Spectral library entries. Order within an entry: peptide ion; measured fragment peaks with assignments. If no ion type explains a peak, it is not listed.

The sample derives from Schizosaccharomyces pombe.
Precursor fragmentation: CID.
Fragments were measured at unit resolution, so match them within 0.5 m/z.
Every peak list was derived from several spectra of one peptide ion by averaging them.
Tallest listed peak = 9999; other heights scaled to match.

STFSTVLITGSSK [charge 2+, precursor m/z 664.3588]
[321.20 657] (y3)
[378.30 2593] (y4)
[479.30 4138] (y5)
[506.20 697] (b5-H2O)
[570.40 1578] (y11(2+))
[592.30 4848] (y6)
[593.30 674] (y6 isotope)
[605.30 1549] (b6-H2O)
[606.30 551] (b6-H2O isotope)
[623.30 1510] (b6)
[624.30 600] (b6 isotope)
[687.40 701] (y7-H2O)
[705.50 9999] (y7)
[706.50 1595] (y7 isotope)
[718.40 1573] (b7-H2O)
[736.50 1132] (b7)
[804.50 4558] (y8)
[805.60 945] (y8 isotope)
[831.60 1772] (b8-H2O)
[832.60 684] (b8-H2O isotope)
[849.60 1567] (b8)
[905.60 2136] (y9)
[906.50 761] (y9 isotope)
[932.60 1047] (b9-H2O)
[950.60 1101] (b9)
[989.50 834] (b10-H2O)
[992.60 2396] (y10)
[993.60 641] (y10 isotope)
[1139.60 1910] (y11)
[1140.70 732] (y11 isotope)
Probability: 99%